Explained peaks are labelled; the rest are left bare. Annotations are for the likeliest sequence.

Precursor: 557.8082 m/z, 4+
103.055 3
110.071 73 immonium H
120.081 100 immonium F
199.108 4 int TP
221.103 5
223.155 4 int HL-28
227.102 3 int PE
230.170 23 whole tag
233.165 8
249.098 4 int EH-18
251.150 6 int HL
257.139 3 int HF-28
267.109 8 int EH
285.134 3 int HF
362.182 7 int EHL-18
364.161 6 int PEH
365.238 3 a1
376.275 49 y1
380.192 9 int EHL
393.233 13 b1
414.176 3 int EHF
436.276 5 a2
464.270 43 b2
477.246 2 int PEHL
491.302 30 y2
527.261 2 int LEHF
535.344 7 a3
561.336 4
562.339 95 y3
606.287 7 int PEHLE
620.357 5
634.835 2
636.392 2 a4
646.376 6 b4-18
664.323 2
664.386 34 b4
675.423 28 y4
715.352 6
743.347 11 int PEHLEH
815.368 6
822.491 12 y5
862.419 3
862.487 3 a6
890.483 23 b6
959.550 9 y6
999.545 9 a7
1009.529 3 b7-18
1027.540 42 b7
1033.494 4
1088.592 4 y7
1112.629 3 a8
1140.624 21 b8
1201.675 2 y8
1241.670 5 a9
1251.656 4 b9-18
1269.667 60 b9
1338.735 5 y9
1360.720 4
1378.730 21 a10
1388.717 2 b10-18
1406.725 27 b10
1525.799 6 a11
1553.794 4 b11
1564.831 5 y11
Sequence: (tmt)-YAVTPEHLEHFIADK(tmt) (very high)
Formula: C98[13C]8H160N22[15N]2O28; Calculated mass: 2227.2043 Da; Mass error: -0.3 ppm; Matched intensity: 94%; Bond coverage: 12 of 14; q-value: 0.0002; Protein: ATP-dependent helicase/deoxyribonuclease subunit B (addB, Q99VC4); Protein positions: 133-147; Species: Staphylococcus aureus; Observed mass: 2227.204 Da; Stretches of unproven order: V3-T4, P5-E6

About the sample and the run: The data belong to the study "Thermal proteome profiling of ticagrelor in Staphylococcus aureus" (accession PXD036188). The sample comes from Staphylococcus aureus. The digest was prepared with trypsin. Source instrument: Q Exactive.